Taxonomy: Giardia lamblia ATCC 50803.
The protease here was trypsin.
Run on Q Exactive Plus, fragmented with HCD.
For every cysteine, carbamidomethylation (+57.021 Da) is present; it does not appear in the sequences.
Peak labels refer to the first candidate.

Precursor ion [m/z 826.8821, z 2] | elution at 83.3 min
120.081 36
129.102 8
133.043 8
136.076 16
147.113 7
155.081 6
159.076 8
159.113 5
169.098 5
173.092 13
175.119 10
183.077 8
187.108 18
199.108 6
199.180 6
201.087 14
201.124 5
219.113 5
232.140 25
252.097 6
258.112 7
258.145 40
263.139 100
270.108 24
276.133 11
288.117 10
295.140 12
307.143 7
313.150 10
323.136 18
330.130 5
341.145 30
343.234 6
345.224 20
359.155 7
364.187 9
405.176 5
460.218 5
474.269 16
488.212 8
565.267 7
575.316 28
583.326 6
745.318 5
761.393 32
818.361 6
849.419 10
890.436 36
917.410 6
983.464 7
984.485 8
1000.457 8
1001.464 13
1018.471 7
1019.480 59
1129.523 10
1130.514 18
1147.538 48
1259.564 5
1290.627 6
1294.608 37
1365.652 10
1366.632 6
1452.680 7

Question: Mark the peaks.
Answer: 175.119 y1 +R, 232.140 y2 +G, 345.224 y3 +L, 474.269 y4 +E, 575.316 y5 +T, 761.393 y6 +W, 890.436 y7 +E, 1019.480 y8 +E, 1147.538 y9 +Q, 1294.608 y10 +F, 1365.652 y11 +A, 1452.680 y12 +S, 201.087 b2 +EA, 288.117 b3 +S, 359.155 b4 +A, 1001.464 y8-18, 1129.523 y9-18, 1130.514 y9-17, 565.267 y9-18(2+), 183.077 b2-18, 270.108 b3-18, 341.145 b4-18, 488.212 b5-18, 745.318 b7-18, 173.092 a2, 818.361 precursor-17(2+), 159.076 internal AS, 219.113 internal AF, 276.133 internal FQ, 405.176 internal FQE, 120.081 Imm-F

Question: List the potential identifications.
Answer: EASAFQEEWTELGR
How sure: almost certain

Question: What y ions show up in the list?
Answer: y1, y2, y3, y4, y5, y6, y7, y8, y9, y10, y11 and y12.

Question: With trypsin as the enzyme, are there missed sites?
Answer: Zero.

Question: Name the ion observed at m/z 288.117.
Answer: The ion b3 accounts for m/z 288.117: the first 3 residues (EAS), charge 1+.

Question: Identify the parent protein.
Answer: Outer dynein arm-docking complex subunit 2 (GL50803_00114462, A8BVD1, Giardia intestinalis), residues 240 to 253.